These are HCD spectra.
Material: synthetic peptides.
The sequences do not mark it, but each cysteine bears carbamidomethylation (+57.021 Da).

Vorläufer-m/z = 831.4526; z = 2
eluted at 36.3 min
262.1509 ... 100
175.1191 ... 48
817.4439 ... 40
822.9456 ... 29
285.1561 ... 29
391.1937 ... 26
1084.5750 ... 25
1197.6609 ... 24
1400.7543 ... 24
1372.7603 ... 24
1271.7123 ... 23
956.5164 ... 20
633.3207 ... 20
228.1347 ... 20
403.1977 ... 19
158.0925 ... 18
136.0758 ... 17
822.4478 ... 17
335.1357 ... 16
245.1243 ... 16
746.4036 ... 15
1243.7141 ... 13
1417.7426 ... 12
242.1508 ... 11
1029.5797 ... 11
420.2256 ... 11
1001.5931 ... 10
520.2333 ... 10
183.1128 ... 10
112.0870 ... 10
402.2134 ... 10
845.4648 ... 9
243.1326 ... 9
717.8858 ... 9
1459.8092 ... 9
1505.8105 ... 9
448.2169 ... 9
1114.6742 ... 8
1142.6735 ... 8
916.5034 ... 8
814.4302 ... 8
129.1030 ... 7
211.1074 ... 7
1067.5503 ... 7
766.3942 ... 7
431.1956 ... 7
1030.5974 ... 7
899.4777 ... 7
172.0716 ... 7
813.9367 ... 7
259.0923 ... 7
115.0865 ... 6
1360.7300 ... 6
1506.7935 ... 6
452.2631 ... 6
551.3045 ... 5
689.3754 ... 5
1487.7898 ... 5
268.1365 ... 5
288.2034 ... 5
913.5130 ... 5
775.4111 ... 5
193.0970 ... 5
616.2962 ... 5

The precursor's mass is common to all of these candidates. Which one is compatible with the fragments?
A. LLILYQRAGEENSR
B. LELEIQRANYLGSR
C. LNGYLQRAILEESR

C fits best.

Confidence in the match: very strong
Assignments: Imm-R-NH3 112.0870, Imm-Y 136.0758, y1-NH3 158.0925, internal NG 172.0716, y1 175.1191, b2-NH3 211.1074, b2 228.1347, internal LQ 242.1508, internal LE 243.1326, y2-NH3 245.1243, internal EE 259.0923, y2 262.1509, b3 285.1561, internal NGY 335.1357, y3 391.1937, a4 420.2256, b4-NH3 431.1956, b4 448.2169, y4 520.2333, y9²⁺ 551.3045, y5-NH3 616.2962, y5 633.3207, y12²⁺ 717.8858, y6 746.4036, y13-NH3²⁺ 766.3942, y7 817.4439, p-H2O²⁺ 822.4478, p-NH3²⁺ 822.9456, b7 845.4648, b8-NH3 899.4777, b8 916.5034, y8-NH3 956.5164, a9 1001.5931, b9 1029.5797, y9-NH3 1084.5750, a10 1114.6742, b10 1142.6735, y10-NH3 1197.6609, a11 1243.7141, b11 1271.7123, y11-NH3 1360.7300, a12 1372.7603, b12 1400.7543, y12-NH3 1417.7426, b13 1487.7898